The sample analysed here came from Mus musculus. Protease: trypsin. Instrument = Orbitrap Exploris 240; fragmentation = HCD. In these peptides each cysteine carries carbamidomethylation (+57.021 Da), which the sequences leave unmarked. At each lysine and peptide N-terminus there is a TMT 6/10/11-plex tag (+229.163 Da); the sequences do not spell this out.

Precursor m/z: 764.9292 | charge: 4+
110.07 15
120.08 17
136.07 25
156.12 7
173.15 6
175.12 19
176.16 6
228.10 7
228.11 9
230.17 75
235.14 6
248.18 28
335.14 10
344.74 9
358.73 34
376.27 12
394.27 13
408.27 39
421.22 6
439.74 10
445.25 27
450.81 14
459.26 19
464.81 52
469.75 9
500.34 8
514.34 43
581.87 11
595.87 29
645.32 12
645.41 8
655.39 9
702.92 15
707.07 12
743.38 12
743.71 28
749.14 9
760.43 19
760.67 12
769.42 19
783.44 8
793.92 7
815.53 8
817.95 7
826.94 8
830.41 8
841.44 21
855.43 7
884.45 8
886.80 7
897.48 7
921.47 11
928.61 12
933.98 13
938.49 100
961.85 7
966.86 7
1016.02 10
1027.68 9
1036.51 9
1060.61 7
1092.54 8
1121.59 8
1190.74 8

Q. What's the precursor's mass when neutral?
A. In daltons, 3055.688, from (m/z − 1.00728) × 4.

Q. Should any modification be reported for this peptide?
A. None to report.

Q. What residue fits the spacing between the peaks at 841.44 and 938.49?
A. The residue mass of proline (P) is 97.05, which matches the gap of 97.05.

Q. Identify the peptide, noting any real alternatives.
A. KEVIVYVDDNQKPPVGEGLNR, near certain

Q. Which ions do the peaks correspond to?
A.
938.49	y9+
230.17	intact tag
464.81	b4++
514.34	b5++
408.27	b3++
358.73	b2++
595.87	b6++
136.07	imm(Y)
841.44	y8+
769.42	y12++
459.26	y4+
175.12	y1+
760.43	b9++
702.92	b8++
933.98	y15++
760.67	p-NH3++++
928.61	b4+
707.07	b12+++
645.32	y6+
921.47	y9-NH3+
469.75	y9++
1027.68	b5+
645.41	b7++
884.45	y14++
1190.74	b6+
815.53	b3+
1121.59	y18++
826.94	y13++
421.22	y8++

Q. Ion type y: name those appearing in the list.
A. y1, y4, y6, y8, y9, y12, y13, y14, y15 and y18.

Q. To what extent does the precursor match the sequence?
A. theoretical_mz=764.9391; error=-13.0 ppm.